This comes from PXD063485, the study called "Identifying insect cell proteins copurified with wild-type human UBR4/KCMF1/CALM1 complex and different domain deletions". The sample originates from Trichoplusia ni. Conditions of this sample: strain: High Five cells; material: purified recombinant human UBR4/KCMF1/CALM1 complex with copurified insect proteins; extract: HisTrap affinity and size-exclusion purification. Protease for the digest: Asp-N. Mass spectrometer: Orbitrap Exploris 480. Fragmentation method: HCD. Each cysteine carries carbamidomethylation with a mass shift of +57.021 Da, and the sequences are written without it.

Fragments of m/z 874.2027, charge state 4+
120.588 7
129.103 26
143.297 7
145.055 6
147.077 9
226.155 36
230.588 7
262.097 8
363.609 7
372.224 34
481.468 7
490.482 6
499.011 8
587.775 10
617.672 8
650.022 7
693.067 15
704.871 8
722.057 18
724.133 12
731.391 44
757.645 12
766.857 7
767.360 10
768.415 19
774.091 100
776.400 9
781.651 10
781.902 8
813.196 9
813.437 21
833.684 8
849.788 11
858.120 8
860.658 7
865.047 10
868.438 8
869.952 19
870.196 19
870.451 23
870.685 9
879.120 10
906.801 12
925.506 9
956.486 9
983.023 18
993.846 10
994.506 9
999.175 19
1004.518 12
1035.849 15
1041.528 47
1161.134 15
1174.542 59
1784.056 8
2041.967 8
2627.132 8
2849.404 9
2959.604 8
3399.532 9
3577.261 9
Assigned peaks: y1 +Q (147.077), y3 +PK (372.224), y6 +FEQ (776.400), y10 (1174.542), y10(2+) (587.775), b15(2+) (925.506), b16(2+) +D (983.023), b18(3+) +NL (731.391), b19(3+) +K (774.091), b23(3+) (906.801), b26(3+) +FEQ (1041.528), precursor-NH3(4+) (869.952), internal-KP (226.155), precursor-NH3(4+) M+1 (870.196), precursor-NH3(4+) M+2 (870.451)
Peptide candidates:
#1 DEWRPAERVTQKKPKDNLKPEGDFEQPKQ [90%]
Modifications: none
Calculated mass: 3492.7750 Da
Intensity explained: 48%
Cleavages seen: 7 of 28
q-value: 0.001
From protein: Titin isoform X1 (LOC113495447, A0A7E5VNR1)
Taxon: Trichoplusia ni
Precursor neutral mass: 3492.782 Da
Residues the ladder does not order: D1-K15, N17-L18, P20-D23, F24-Q26, P27-K28